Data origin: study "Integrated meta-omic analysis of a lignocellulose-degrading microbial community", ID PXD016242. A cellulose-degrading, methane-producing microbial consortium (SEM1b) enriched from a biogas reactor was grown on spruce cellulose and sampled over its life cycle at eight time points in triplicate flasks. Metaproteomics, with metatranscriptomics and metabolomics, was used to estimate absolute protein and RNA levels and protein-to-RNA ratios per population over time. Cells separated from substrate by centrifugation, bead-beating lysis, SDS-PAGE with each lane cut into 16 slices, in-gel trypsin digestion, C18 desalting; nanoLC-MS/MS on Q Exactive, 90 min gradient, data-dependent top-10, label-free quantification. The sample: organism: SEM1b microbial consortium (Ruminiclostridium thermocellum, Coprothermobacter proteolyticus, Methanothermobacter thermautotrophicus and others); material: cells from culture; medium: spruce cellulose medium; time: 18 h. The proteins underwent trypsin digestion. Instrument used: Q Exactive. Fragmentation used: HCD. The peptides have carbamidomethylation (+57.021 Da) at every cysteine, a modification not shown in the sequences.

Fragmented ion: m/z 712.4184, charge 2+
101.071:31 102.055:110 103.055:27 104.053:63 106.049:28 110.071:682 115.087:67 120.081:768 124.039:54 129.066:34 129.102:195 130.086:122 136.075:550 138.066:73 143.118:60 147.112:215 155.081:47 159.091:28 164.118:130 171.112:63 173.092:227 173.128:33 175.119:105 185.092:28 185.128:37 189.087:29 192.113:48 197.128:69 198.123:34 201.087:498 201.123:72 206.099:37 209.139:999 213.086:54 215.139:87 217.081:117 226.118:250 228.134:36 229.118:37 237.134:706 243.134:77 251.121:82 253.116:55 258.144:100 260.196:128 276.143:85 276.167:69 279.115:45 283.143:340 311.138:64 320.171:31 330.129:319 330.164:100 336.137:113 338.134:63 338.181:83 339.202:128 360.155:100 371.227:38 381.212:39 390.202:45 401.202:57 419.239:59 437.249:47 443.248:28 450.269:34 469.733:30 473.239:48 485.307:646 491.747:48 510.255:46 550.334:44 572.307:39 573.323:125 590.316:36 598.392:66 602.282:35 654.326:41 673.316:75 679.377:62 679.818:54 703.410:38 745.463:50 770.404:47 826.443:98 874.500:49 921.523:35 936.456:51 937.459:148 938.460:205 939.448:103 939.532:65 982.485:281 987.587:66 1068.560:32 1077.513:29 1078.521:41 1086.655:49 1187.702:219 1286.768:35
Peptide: HVTVLEFLPQLK
Estimated confidence: confident, 99%
Modified residues: none
Matched intensity: 53%
Protein match: Alkyl hydroperoxide reductase, F subunit (Cthe_1964, A3DGV3)
Species: Acetivibrio thermocellus
Identified fragments:
209.139: a2
120.081: immonium F
237.134: b2
110.071: immonium H
485.307: y4
226.118: int(PQ)
1187.702: y10
147.112: y1
129.102: y1-18
260.196: y2
339.202: int(LPQ)
130.086: y1-17
102.055: immonium E
826.443: b7
215.139: int(LE-28)
338.181: b3
243.134: int(LE)
201.123: int(VT)
987.587: y8
598.392: y5
939.532: b8
679.377: b6
419.239: b4-18
745.463: y6
1086.655: y9
874.500: y7
437.249: b4
390.202: int(LEF)
550.334: b5
371.227: y3-17
703.410: parent-18^2+
1286.768: y11
921.523: b8-18
198.123: int(PQ-28)
173.128: int(VT-28)
320.171: b3-18
101.071: immonium Q
443.248: int(TVLE)